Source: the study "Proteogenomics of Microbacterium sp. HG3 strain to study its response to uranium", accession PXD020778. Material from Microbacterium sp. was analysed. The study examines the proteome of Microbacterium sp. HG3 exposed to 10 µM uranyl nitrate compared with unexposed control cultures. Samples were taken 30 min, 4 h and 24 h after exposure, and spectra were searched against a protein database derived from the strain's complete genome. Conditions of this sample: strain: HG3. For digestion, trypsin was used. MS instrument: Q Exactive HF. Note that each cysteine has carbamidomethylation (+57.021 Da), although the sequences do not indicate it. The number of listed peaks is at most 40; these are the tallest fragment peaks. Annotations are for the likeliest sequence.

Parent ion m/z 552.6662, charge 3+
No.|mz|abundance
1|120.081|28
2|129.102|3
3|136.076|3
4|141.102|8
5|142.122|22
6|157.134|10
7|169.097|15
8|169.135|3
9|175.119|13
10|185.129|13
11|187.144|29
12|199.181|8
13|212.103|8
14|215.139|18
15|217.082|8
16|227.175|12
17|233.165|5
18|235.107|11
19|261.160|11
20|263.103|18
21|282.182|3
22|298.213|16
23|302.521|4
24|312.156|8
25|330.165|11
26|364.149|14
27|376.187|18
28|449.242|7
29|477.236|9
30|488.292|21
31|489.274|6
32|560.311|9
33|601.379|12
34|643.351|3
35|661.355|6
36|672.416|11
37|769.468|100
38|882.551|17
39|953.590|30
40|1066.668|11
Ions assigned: 175.12 = y1 +R, 488.29 = y5, 601.38 = y6 +I, 672.42 = y7 +A, 769.47 = y8 +P, 882.55 = y9 +L, 953.59 = y10 +A, 1066.67 = y11 +L, 215.14 = b2 +IT, 330.17 = b3 +D, 477.24 = b4 +F, 312.16 = b3-H2O, 187.14 = a2, 449.24 = a4, 141.10 = int. PA-CO, 157.13 = int. LA-CO, 169.10 = int. PA, 185.13 = int. LA, 199.18 = int. LL-CO, 217.08 = int. TD, 227.18 = int. LL, 233.17 = int. FL-CO, 235.11 = int. DF-CO, 261.16 = int. FL, 263.10 = int. DF, 282.18 = int. ALP, 298.21 = int. LLA, 364.15 = int. TDF, 376.19 = int. DFL, 489.27 = int. DFLL, 120.08 = F immonium
Sequences that fit:
#1 ITDFLLALPAIGAGKR	99%
Mods: none
Calculated monoisotopic mass: 1654.9770 Da
Mass error: -0.2 ppm
Matched intensity: 89%
Bond coverage: 11 of 15
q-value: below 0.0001
Protein: Guanylate kinase (gmk, A0AAJ5VEB2)
Precursor neutral mass: 1654.977 Da
Stretches of unproven order: I1-T2, G12-K15